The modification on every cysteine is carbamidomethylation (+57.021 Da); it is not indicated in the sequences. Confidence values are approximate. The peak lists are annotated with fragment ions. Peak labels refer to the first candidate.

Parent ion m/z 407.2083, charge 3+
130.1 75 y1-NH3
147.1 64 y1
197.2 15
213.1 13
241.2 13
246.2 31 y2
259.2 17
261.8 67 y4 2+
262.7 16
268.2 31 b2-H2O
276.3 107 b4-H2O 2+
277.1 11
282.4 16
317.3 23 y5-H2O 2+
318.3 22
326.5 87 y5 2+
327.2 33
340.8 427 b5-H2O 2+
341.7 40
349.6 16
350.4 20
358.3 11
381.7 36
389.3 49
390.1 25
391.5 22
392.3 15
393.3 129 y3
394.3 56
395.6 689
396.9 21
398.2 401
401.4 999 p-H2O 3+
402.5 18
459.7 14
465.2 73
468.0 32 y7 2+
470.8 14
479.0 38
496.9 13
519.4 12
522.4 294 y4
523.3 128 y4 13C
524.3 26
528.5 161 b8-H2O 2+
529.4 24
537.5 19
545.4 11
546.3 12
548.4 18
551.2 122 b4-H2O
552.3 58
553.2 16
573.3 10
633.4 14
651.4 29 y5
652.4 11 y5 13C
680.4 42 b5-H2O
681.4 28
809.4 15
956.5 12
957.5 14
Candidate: ERPWEEFVK
Estimated confidence: 0.99
Modified residues: none; Calculated monoisotopic mass: 1218.6033 Da; Bond coverage: 6 of 8; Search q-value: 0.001; Precursor neutral mass: 1218.603 Da

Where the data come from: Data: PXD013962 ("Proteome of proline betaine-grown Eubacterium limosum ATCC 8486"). Organism(s): Eubacterium limosum. Experimental condition: strain: ATCC 8486; material: cells; medium: defined medium with 50 mM proline betaine; treatment: growth substrate proline betaine. Digestion protease: trypsin. Spectra were acquired on Orbitrap Fusion. Fragment m/z values are accurate only to about 0.5.